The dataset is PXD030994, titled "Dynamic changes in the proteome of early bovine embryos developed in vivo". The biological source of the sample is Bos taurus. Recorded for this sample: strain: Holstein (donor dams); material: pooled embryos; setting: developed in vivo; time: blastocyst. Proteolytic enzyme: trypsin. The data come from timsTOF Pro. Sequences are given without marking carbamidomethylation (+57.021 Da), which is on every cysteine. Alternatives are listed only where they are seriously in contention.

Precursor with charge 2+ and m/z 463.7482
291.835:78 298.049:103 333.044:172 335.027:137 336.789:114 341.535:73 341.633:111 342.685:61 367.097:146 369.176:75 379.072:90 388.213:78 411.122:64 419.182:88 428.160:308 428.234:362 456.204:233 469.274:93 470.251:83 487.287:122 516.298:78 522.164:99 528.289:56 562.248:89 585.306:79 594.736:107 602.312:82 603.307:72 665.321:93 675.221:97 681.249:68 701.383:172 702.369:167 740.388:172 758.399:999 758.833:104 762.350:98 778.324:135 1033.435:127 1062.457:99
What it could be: {"APGVDVSGPK": 0.99}
PTMs: none | Elemental formula: C40H67N11O14 | Monoisotopic mass: 925.4869 Da | Precursor mass error: -5.4 ppm | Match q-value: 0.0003
Peak assignments: y7-NH3++ = 342.685, int. PGVD = 369.176, y4 = 388.213, y9++ = 428.234, y5-H2O = 469.274, y5 = 487.287, y6 = 602.312, b8-H2O = 665.321, y7 = 701.383, y8-H2O = 740.388, y8 = 758.399